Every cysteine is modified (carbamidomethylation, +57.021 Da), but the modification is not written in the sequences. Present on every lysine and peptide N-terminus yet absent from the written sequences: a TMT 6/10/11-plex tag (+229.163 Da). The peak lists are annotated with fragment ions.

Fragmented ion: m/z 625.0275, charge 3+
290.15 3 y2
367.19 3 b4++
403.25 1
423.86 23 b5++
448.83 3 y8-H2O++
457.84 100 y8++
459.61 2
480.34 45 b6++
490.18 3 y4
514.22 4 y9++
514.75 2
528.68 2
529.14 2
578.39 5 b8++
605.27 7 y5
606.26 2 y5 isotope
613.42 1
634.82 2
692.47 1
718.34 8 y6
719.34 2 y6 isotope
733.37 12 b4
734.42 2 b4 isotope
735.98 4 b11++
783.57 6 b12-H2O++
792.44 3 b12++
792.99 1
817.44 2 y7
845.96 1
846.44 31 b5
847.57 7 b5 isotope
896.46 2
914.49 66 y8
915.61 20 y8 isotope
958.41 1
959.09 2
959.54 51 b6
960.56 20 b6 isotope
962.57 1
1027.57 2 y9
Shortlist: {"FINELLPVIDSLDR": "99%"}
Chemical formula: C83[13C]4H142N19[15N]O25 | Explained intensity: 95% | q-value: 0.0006 | Measured neutral mass: 1872.061 Da | Order not fixed by the main ion series: F1-E4, D13-R14

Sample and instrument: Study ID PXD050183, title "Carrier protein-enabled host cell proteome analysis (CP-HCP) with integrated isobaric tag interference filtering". Origin (species): Escherichia coli. Experimental condition: strain: DH5-alpha; material: cell lysate digest; medium: LB broth. Cleavage enzyme: trypsin. Instrument: Orbitrap Fusion; fragmentation: CID. Fragment m/z values are accurate only to about 0.5.